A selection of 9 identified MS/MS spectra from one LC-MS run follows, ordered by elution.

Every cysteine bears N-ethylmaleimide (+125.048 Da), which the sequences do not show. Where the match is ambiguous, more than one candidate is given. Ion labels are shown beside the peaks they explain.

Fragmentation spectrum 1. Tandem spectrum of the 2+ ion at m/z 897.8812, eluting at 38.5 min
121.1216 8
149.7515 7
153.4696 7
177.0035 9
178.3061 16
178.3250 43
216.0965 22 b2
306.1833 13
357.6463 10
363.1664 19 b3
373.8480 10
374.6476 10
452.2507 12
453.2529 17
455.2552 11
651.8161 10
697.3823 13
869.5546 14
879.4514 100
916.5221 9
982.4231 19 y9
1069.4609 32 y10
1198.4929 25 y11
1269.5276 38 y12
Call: TNFYAESGGQEYDTGR
Estimated confidence: strong
Monoisotopic mass: 1793.7493 Da | Precursor error: -0.8 ppm | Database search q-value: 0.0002

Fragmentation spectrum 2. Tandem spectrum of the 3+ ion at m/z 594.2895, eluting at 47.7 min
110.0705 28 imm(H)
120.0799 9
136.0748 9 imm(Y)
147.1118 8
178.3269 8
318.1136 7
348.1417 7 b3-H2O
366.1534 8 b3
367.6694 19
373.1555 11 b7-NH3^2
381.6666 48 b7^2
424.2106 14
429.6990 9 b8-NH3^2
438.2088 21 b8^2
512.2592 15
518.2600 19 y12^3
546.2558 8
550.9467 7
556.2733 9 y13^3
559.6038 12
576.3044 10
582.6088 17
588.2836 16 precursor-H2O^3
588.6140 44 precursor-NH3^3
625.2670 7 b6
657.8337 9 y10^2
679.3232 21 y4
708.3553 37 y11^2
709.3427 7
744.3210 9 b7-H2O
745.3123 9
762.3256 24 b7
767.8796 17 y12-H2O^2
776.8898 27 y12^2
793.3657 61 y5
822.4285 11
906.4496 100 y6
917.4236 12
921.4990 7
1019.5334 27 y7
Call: NNHTGTHILNYCLR
Estimated confidence: very strong
Monoisotopic mass: 1779.8475 Da | Precursor error: -0.5 ppm | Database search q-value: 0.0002

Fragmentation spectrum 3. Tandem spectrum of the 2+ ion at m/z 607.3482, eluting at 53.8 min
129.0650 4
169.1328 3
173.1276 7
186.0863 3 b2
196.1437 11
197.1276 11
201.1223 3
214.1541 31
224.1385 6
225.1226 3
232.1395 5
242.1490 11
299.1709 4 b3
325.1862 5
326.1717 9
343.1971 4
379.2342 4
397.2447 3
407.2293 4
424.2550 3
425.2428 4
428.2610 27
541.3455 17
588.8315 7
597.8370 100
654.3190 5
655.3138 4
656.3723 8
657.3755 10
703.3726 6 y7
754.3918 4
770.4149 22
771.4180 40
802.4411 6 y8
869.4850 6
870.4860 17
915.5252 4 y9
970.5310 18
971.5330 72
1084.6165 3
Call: ANILVATDVAAR
Estimated confidence: strong
Monoisotopic mass: 1212.6826 Da | Precursor error: -0.6 ppm | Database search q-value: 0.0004

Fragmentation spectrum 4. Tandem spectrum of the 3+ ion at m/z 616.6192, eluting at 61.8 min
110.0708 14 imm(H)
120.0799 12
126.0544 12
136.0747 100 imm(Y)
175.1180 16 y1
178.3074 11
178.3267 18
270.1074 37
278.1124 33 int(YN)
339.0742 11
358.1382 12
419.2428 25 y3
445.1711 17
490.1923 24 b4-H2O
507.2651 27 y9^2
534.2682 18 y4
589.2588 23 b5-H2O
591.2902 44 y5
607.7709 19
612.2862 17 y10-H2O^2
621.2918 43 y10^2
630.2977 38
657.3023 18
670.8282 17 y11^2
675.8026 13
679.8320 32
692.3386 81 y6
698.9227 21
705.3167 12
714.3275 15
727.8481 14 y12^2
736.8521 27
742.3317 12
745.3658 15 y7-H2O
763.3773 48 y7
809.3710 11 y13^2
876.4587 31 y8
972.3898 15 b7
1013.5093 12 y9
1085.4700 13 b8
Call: ETYNVCHLATGDMLR
Estimated confidence: very strong
Monoisotopic mass: 1846.8342 Da | Precursor error: +0.8 ppm | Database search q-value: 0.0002

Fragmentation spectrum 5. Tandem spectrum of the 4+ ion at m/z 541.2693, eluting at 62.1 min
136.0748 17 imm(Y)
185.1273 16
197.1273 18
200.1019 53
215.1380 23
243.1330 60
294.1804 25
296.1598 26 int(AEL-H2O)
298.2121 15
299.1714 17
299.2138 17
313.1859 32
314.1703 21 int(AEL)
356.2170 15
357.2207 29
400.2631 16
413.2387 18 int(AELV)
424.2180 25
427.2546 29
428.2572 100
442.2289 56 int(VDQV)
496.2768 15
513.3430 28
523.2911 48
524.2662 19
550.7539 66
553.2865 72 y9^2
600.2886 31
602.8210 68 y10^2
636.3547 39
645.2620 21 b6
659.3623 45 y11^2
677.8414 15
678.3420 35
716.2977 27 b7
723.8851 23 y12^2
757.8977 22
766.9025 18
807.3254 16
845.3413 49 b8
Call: GHYTEGAELVDQVM(+15.99)DVVRK
Estimated confidence: strong
Monoisotopic mass: 2161.0474 Da | Precursor error: +0.3 ppm | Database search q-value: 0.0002

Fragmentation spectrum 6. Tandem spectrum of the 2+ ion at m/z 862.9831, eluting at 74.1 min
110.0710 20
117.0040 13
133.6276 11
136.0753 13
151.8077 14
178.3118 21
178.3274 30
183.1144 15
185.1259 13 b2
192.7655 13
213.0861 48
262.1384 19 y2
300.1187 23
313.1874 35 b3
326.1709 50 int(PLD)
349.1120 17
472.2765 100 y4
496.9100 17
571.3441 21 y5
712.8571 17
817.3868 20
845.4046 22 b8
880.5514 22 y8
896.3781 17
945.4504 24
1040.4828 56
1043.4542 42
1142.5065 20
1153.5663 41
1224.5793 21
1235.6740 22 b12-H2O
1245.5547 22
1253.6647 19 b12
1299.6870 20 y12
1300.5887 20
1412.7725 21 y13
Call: ALQISM(+15.99)NAPVLVPLDK
Estimated confidence: strong
Monoisotopic mass: 1723.9542 Da | Precursor error: -1.5 ppm | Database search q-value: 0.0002

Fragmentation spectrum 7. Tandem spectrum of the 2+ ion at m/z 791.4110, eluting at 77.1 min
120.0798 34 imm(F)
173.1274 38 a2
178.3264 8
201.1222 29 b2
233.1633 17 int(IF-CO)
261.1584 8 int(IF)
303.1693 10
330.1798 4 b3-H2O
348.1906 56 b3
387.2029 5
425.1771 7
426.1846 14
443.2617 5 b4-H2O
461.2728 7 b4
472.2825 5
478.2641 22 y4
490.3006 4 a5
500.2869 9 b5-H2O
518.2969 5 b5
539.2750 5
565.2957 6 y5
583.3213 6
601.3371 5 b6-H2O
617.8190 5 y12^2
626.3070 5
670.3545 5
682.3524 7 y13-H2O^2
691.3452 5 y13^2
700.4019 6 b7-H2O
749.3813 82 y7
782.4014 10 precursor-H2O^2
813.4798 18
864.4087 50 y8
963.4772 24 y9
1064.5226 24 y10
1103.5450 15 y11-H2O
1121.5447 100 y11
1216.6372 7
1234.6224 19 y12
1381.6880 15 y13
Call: SIFLGTVDPSSPFSK
Estimated confidence: very strong
Monoisotopic mass: 1580.8086 Da | Precursor error: -0.7 ppm | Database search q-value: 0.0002

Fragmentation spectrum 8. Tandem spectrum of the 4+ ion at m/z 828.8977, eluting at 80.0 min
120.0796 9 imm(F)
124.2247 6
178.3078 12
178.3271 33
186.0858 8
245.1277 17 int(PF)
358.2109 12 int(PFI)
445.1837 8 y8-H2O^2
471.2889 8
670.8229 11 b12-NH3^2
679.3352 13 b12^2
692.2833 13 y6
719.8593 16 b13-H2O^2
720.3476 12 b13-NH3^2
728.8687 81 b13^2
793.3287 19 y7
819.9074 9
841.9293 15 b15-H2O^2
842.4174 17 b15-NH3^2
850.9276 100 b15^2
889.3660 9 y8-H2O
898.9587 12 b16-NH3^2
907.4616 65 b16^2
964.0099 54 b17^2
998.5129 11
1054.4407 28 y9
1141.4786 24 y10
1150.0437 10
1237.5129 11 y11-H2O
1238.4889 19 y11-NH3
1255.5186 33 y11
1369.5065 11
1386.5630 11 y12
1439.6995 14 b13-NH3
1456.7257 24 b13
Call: QIEHLNSAHNVNVPFILMNSFNTDDDTAR
Estimated confidence: strong
Monoisotopic mass: 3311.5629 Da | Precursor error: -0.4 ppm | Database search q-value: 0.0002

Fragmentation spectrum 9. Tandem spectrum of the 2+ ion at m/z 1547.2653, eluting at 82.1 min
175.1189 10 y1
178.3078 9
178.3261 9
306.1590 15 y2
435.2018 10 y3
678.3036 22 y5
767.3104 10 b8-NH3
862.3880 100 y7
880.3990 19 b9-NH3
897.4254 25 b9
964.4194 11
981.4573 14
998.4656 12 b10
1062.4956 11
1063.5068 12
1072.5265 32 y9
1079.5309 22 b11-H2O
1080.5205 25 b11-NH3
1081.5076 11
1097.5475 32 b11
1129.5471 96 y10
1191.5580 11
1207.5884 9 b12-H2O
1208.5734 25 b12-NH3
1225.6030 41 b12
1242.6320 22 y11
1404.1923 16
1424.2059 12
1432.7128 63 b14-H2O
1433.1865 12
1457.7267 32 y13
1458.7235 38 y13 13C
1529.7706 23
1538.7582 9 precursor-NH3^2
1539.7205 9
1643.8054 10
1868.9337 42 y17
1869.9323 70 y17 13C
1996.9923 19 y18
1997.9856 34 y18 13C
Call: VMGPNGNNLTVQPQSVSQLGPLPSGWEMR
Estimated confidence: very strong
Monoisotopic mass: 3092.5172 Da | Precursor error: -0.4 ppm | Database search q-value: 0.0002

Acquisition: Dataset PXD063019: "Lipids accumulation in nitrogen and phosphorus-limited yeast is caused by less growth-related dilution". Species listed for the study: Yarrowia lipolytica and Rhodotorula toruloides. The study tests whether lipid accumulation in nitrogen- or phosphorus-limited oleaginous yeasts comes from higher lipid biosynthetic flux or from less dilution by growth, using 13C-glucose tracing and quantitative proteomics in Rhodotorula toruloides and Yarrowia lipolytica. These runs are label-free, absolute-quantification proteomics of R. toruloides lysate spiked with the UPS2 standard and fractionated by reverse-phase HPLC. Recorded for this sample: strain: IFO0880; material: cells; method: label-free data-dependent acquisition, Orbitrap Fusion Lumos. The proteins underwent trypsin digestion. Tandem mass spectra were obtained by HCD.